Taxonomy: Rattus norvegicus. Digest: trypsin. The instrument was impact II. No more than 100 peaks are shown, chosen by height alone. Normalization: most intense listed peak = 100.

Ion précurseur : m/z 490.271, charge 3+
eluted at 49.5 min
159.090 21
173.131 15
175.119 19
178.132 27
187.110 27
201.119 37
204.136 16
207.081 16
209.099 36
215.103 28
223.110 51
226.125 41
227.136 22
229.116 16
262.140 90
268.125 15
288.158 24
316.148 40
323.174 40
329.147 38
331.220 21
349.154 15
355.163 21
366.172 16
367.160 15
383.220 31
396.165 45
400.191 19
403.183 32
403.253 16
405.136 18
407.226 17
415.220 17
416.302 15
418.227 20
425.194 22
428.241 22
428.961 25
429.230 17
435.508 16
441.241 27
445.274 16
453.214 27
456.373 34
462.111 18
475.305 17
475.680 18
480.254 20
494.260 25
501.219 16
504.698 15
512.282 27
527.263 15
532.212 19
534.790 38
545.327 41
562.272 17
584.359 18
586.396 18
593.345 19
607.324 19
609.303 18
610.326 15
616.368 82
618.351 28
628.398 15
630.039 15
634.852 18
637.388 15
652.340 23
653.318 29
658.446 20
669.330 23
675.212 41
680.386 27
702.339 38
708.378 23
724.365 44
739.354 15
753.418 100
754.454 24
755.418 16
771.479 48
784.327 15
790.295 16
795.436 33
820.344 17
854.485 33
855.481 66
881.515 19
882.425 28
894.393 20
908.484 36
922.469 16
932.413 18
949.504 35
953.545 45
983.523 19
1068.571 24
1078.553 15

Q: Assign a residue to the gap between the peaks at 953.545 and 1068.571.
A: Measured gap 115.026 versus residue mass 115.027: a match to aspartate (D).

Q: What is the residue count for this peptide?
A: Peptide length = 14 residues.

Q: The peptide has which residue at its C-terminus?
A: Lysine (K)

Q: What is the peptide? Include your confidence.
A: LSSLDVTHAALVDK [0.99]

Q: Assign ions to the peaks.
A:
262.14: y2
545.33: y5
616.37: y6
753.42: y7
854.49: y8
953.55: y9
1068.57: y10
534.79: y10++
634.85: y12++
288.16: b3
418.23: b8-H2O++
173.13: a2
403.18: int. SSLD
415.22: int. SLDV
453.21: int. DVTH

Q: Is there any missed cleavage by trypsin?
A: No, none.